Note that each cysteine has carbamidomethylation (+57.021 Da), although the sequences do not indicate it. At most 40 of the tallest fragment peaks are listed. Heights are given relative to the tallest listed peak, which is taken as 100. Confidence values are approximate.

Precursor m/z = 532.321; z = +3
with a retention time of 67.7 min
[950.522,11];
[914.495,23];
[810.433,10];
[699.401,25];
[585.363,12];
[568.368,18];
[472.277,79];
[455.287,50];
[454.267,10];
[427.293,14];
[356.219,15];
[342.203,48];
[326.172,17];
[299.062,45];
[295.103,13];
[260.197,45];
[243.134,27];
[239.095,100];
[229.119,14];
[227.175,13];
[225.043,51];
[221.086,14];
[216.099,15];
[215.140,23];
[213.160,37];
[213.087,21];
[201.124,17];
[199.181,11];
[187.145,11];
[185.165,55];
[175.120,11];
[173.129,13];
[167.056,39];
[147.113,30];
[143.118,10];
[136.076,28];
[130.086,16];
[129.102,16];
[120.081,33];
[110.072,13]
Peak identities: 472.277 y4 | 185.165 a2 | 455.287 b4 | 342.203 b3 | 260.197 y2 | 213.160 b2 | 147.113 y1 | 243.134 internal EL | 699.401 y6 | 914.495 y8 | 215.140 internal EL-28 | 213.087 internal PD | 568.368 b5 | 201.124 internal IS | 326.172 internal LPD | 129.102 y1-18 | 130.086 y1-17 | 216.099 internal SQ | 356.219 internal ELI | 229.119 internal VE | 427.293 a4 | 173.129 internal IS-28 | 227.175 internal LI | 585.363 y5 | 199.181 internal LI-28 | 454.267 y4-18 | 810.433 y7-17
Interpretation: LVELIISQNLPDLK (near certain, 99%)
Modifications: none
Calculated monoisotopic mass: 1593.9342 Da
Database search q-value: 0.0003
Order taken from the database: L1-V2, S7-Q8, P11-D12

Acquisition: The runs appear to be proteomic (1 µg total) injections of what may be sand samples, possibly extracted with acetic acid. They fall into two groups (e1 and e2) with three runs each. Apparently 1 µg total protein injected on a Q Exactive with a 12 cm column at room temperature; acetic acid may have been used in extraction. Digestion of the proteins employed trypsin. For these spectra the fragmentation method was HCD.